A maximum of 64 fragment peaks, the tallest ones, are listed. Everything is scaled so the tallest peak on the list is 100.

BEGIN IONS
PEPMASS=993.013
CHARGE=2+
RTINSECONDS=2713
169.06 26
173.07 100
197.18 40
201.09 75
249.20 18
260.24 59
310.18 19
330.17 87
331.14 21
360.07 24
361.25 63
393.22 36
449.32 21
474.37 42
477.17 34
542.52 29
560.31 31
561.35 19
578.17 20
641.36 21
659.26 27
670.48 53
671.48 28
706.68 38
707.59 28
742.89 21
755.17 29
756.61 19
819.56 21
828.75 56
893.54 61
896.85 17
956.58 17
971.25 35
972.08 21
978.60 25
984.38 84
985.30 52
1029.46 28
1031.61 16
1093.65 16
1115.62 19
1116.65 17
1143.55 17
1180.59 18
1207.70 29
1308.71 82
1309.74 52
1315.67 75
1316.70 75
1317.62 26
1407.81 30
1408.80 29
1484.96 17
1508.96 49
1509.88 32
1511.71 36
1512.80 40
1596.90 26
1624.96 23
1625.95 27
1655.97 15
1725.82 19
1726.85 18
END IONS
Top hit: TVEFTVTNDNTAPVLTLK and a sodium ion in place of a proton (+21.982 Da), position not fixed by the fragments
Assignment confidence: highly likely, 90%
Also possible: none
Protein match: SLH domain-containing protein (Ccel_3398, B8I1Q1)
Position in protein: 414-431
Observed mass: 1984.011 Da
Fragment assignments:
y2: 260.24
y3: 361.25
y4: 474.37
y6: 670.48
y9: 956.58
y10: 1093.65
y11: 1207.70
y12: 1308.71
y13: 1407.81
y14: 1508.96
y14^2+: 755.17
y15: 1655.97
y15^2+: 828.75
b2: 201.09
b3: 330.17
b4: 477.17
b5: 578.17
b9: 1029.46
b10: 1143.55
b12: 1315.67
b14: 1511.71
b16: 1725.82
y15-18^2+: 819.56
b5-18: 560.31
b6-18: 659.26
a2: 173.07
a4: 449.32
precursor-18^2+: 984.38
y6 M+1: 671.48
y12 M+1: 1309.74
b12 M+1: 1316.70
y13 M+1: 1408.80
y14 M+1: 1509.88
b14 M+1: 1512.80
b16 M+1: 1726.85

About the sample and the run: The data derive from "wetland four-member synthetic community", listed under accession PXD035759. Proteins were digested with trypsin. Recorded with HCD fragmentation (instrument: LTQ Orbitrap Elite). Fragment m/z values are accurate only to about 0.5.